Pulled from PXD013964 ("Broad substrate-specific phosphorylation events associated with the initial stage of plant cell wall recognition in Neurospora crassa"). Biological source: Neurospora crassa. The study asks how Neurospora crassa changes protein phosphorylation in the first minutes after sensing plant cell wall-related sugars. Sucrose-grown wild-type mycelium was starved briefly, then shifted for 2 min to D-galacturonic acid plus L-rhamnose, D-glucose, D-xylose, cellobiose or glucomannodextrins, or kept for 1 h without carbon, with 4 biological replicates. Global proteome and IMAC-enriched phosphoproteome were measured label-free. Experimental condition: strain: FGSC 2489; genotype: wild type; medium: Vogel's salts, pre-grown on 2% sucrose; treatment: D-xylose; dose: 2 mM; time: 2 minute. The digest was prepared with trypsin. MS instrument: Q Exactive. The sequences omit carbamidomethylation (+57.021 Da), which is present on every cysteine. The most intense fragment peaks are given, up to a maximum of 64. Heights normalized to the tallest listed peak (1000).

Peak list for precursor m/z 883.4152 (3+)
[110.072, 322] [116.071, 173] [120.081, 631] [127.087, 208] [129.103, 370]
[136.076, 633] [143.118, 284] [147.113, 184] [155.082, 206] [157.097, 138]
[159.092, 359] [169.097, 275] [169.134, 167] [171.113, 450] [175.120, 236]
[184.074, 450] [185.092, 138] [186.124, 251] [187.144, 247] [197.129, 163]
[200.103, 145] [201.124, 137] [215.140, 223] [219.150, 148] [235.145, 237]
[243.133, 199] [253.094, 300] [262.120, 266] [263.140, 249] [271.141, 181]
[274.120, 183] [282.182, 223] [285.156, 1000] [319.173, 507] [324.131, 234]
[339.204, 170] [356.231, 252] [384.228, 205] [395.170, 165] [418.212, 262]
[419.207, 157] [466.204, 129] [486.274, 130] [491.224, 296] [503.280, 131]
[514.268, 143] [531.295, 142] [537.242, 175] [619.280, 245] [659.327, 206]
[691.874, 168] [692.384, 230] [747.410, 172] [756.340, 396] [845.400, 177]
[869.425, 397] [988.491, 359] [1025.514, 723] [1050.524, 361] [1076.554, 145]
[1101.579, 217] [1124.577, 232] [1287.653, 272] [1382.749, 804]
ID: STGPSSSELLSWEYVGVLHQGDGSR
Match probability: 0.90
PTMs: none
Elemental formula: C114H174N32O41
Theoretical neutral mass: 2647.2514 Da
Mass error: -10.4 ppm
Matched intensity: 27%
From protein: beta-fructofuranosidase (inv, Q1K7I2)
Residues: 403-427
Taxon: Neurospora crassa
Measured neutral mass: 2647.224 Da
Labelled peaks:
- y1 +R, 175.120
- y3 +GS, 319.173
- y5 +GD, 491.224
- y6 +Q, 619.280
- y7 +H, 756.340
- y8 +L, 869.425
- y10 +GV, 1025.514
- y11 +V, 1124.577
- y12 +Y, 1287.653
- y15++ +SWE, 845.400
- Imm-H, 110.072
- Imm-Y, 136.076
- Imm-W, 159.092